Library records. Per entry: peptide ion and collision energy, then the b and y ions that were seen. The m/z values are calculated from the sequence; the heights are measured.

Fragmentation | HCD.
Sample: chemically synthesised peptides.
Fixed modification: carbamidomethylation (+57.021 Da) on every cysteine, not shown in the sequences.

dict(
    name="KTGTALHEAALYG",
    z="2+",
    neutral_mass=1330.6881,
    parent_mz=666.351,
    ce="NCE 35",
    data=[(230.150,3,"b2"),(239.103,38,"y2"),(287.171,1,"b3"),(352.187,2,"y3"),(355.203,21,"b7(2+)"),(388.219,1,"b4"),(419.725,57,"b8(2+)"),(455.243,100,"b9(2+)"),(459.256,2,"b5"),(472.745,1,"y9(2+)"),(490.762,88,"b10(2+)"),(523.269,1,"y10(2+)"),(547.304,12,"b11(2+)"),(572.340,11,"b6"),(623.304,1,"y6"),(709.399,11,"b7"),(760.362,2,"y7"),(838.442,5,"b8"),(909.479,8,"b9"),(944.484,1,"y9"),(980.516,26,"b10"),(1093.600,16,"b11"),(1102.553,1,"y11"),(1203.600,1,"y12")]
)

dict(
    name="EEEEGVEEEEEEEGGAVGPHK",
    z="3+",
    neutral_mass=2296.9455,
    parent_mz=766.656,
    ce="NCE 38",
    data=[(147.113,16,"y1"),(259.092,100,"b2"),(284.172,19,"y2"),(361.701,4,"y8(2+)"),(381.224,30,"y3"),(388.135,29,"b3"),(438.246,69,"y4"),(517.178,12,"b4"),(537.314,25,"y5"),(608.352,8,"y6"),(665.373,11,"y7"),(673.268,5,"b6"),(722.394,53,"y8"),(851.437,27,"y9"),(980.480,20,"y10"),(1109.522,14,"y11"),(1238.565,12,"y12")]
)

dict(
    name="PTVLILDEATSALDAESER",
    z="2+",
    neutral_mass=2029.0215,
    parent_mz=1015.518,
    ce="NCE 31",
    data=[(175.119,11,"y1"),(199.108,20,"b2"),(298.176,59,"b3"),(391.194,12,"y3"),(411.260,100,"b4"),(520.236,4,"y4"),(524.344,44,"b5"),(591.273,32,"y5"),(637.428,13,"b6"),(706.300,11,"y6"),(752.455,11,"b7"),(819.384,13,"y7"),(881.498,7,"b8"),(890.421,19,"y8"),(952.535,5,"b9"),(977.453,33,"y9"),(1078.501,41,"y10"),(1149.538,31,"y11"),(1278.581,31,"y12"),(1393.608,70,"y13"),(1506.692,94,"y14"),(1619.776,38,"y15"),(1732.860,14,"y16")]
)

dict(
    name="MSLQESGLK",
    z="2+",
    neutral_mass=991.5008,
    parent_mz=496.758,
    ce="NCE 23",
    data=[(147.113,7,"y1"),(219.080,35,"b2"),(317.218,4,"y3"),(331.179,1,"y6(2+)"),(332.164,5,"b3"),(387.721,26,"y7(2+)"),(404.250,8,"y4"),(431.237,6,"y8(2+)"),(460.222,5,"b4"),(533.293,25,"y5"),(589.265,1,"b5"),(661.352,49,"y6"),(774.436,75,"y7"),(846.403,2,"b8"),(861.468,100,"y8")]
)

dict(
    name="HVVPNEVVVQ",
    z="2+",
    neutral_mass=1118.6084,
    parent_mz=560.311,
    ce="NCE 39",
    data=[(147.076,100,"y1"),(237.135,29,"b2"),(246.145,44,"y2"),(274.153,2,"b5(2+)"),(336.203,66,"b3"),(338.674,13,"b6(2+)"),(345.213,1,"y3"),(388.208,1,"b7(2+)"),(433.256,1,"b4"),(547.299,12,"b5"),(676.341,55,"b6"),(775.410,25,"b7"),(874.478,7,"b8"),(973.547,1,"b9")]
)